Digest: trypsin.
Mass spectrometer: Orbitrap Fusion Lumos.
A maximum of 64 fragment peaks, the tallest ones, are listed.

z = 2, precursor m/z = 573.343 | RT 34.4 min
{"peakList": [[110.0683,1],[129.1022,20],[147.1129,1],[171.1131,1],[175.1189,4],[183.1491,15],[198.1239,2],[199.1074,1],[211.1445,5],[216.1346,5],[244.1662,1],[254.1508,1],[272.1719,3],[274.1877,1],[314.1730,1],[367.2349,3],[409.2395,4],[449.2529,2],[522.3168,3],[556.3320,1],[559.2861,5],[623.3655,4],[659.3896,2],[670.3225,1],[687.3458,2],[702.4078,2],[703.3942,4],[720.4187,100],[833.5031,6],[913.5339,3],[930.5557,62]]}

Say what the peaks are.
720.4187 [y(6)], 930.5557 [y(8)], 183.1491 [internal PI-CO], 833.5031 [y(7)], 216.1346 [b(2)], 211.1445 [internal PI], 175.1189 [y(1)], 623.3655 [y(5)], 703.3942 [y(6)-NH3], 272.1719 [y(2)], 522.3168 [y(4)], 913.5339 [y(8)-NH3], 449.2529 [internal PTLH], 702.4078 [y(6)-H2O], 659.3896 [internal PIPTLH], 198.1239 [b(2)-H2O], 199.1074 [b(2)-NH3]

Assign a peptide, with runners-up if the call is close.
1. SKPIPTLHPR, almost certain

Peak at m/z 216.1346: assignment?
The signal at m/z 216.1346 corresponds to b(2), namely the first 2 residues (SK), charge 1+.

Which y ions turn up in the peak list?
y1, y2, y4, y5, y6, y7 and y8.